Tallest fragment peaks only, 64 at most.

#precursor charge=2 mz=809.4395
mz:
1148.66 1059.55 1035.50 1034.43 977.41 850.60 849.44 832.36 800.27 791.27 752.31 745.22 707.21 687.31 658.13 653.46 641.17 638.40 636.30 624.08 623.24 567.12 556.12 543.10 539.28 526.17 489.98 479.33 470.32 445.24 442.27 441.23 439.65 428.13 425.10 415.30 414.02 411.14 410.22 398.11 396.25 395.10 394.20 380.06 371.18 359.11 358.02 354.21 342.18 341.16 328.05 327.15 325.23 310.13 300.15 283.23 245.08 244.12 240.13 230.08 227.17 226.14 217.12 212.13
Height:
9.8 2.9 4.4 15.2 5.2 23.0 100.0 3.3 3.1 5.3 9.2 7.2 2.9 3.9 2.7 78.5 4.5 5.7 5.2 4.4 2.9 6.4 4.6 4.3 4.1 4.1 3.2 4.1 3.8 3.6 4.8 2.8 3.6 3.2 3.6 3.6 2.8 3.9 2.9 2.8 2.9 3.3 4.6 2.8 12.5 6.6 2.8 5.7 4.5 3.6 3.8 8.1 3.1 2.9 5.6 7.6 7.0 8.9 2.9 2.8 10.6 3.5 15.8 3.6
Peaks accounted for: 371.18 -> y_3 +PVR, 653.46 -> y_6 +PNA, 849.44 -> y_8 +PV, 977.41 -> y_9 +Q, 1034.43 -> y_10 +G, 1148.66 -> y_11 +N, 227.17 -> b_2 +LL, 342.18 -> b_3 +D, 470.32 -> b_4 +Q, 641.17 -> b_6 +NG, 354.21 -> y_3-17, 539.28 -> y_5-17, 636.30 -> y_6-17, 832.36 -> y_8-17, 567.12 -> b_5-17, 623.24 -> b_6-18, 752.31 -> y_7 or b_7-17, 850.60 -> y_8 13C, 1035.50 -> y_10 13C
Top hit: LLDQNGQPVPNAPVR (0.99)
Modified residues: none; Elemental formula: C70H116N22O22; Calculated monoisotopic mass: 1616.8635 Da; Mass error: +0.6 ppm; Intensity explained: 61%; Bonds covered: 8 of 14; Protein match: Uncharacterized protein YlqB (ylqB, O31737); Position in protein: 69-83; Neutral mass: 1616.864 Da

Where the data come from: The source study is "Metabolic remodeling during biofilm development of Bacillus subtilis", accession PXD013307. Organism of origin: Bacillus subtilis subsp. subtilis NCIB 3610 = ATCC 6051 = DSM 10. Conditions of this sample: strain: NCIB 3610; material: pellicle biofilm cells; time: 28 h. Digested with trypsin. The method of fragmentation was HCD. The fragment scans are low resolution (about ±0.5 m/z).